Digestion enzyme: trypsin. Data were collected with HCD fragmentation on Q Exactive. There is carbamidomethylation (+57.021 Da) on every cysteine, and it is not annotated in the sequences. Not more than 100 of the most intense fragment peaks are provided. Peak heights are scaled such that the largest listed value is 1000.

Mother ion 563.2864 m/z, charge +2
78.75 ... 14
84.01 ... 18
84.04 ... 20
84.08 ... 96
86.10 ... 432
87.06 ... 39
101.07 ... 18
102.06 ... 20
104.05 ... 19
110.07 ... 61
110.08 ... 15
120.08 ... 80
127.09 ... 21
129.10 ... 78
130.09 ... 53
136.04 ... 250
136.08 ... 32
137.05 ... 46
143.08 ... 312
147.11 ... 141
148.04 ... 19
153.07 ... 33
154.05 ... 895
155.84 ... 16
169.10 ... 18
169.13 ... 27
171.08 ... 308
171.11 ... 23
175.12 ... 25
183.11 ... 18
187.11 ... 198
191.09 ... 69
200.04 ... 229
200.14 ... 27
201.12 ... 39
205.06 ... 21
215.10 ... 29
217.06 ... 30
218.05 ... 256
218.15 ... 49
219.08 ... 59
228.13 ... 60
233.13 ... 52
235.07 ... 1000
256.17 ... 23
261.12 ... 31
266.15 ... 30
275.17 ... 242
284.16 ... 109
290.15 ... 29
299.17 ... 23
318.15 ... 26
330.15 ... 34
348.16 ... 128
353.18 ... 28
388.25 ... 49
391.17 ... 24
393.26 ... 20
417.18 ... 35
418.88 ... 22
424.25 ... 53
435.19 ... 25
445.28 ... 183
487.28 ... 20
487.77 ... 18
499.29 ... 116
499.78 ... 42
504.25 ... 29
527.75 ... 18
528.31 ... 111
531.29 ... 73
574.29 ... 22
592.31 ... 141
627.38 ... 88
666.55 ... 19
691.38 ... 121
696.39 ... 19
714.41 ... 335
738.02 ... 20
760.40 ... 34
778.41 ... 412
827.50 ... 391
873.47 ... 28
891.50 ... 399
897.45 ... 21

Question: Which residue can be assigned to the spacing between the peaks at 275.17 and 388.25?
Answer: The spacing of 113.08 matches leucine or isoleucine (L/I), whose residue mass is 113.08.

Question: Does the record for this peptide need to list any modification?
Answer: Yes. Present: oxidation on M2 and oxidation on M6.

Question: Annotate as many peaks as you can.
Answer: 147.11 y1; 218.15 y2; 275.17 y3; 388.25 y4; 445.28 y5; 592.31 y6; 691.38 y7; 778.41 y8; 891.50 y9; 235.07 b2; 348.16 b3; 435.19 b4; 129.10 y1-H2O; 130.09 y1-NH3; 200.14 y2-H2O; 201.12 y2-NH3; 528.31 y6-CH4SO; 627.38 y7-CH4SO; 714.41 y8-CH4SO; 760.40 y8-H2O; 827.50 y9-CH4SO; 171.08 b2-CH4SO; 217.06 b2-H2O; 284.16 b3-CH4SO; 330.15 b3-H2O; 417.18 b4-H2O; 531.29 precursor-CH4SO^2+; 169.10 internal SV-H2O; 171.11 internal GL; 187.11 internal SV; 205.06 internal M[Oxidation]G; 228.13 internal GLG; 233.13 internal M[Oxidation]L-CO; 261.12 internal M[Oxidation]L; 299.17 internal GLGA; 318.15 internal M[Oxidation]GL; 84.08 K-NH3 immonium; 86.10 L/I immonium; 104.05 M immonium

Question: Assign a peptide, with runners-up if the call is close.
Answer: SM[Oxidation]LSVM[Oxidation]GLGAK, 99%

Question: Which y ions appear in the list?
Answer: y1, y2, y3, y4, y5, y6, y7, y8 and y9.

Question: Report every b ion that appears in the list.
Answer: b2, b3 and b4.